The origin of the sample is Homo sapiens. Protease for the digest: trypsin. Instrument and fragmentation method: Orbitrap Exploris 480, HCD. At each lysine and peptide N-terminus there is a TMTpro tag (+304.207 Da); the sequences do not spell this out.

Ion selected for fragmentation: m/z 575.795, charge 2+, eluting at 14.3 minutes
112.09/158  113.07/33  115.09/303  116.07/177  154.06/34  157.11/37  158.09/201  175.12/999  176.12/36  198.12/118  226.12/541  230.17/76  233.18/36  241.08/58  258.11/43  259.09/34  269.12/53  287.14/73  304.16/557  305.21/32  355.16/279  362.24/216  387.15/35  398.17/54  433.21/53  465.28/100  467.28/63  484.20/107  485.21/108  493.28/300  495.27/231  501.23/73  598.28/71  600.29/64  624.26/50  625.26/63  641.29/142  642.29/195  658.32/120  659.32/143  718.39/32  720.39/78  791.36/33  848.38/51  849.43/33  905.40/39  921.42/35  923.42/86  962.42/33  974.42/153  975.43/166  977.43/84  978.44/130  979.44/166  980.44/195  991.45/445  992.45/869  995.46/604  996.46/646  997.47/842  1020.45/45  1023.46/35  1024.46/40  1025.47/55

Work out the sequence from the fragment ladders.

The precursor, m/z 575.795 with charge state 2+, has neutral mass 1149.575 Da.

y series, C-terminal residue first, counted from water plus a proton (19.018):
y1 175.12: +156.10 = R
y2 304.16: +129.04 = E
y3 433.21: +129.05 = E
y5 658.32: +225.11 = a gap, perhaps P + Q
From the last y ion to the whole peptide (MH+): 492.26 = a gap, perhaps G + M, after taking off the terminal +304.21

Series: b; read from: N-terminus; start: a proton (1.007):
b1 362.24: +361.23 = G with the terminal +304.21
b2 493.28: +131.04 = M
b4 718.39: +225.11 = a gap, perhaps P + Q
End of the b ladder to MH+ - H2O: 414.18 = a gap that this step does not resolve

Sequence with mass gaps: GM[225.11]EER.

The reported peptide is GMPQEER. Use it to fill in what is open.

PQ accounts for the 225.11 gap (calc. 225.111).
Peptide mass: 1149.577 Da (calculated).

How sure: high
Assigned peaks:
  112.09 R-NH3 immonium
  157.11 y1-H2O
  158.09 y1-NH3
  175.12 y1
  287.14 y2-NH3
  304.16 y2
  305.21 intact tag
  355.16 internal PQE
  362.24 b1
  387.15 internal QEE
  433.21 y3
  465.28 a2
  484.20 internal PQEE
  493.28 b2
  641.29 y5-NH3
  658.32 y5
  718.39 b4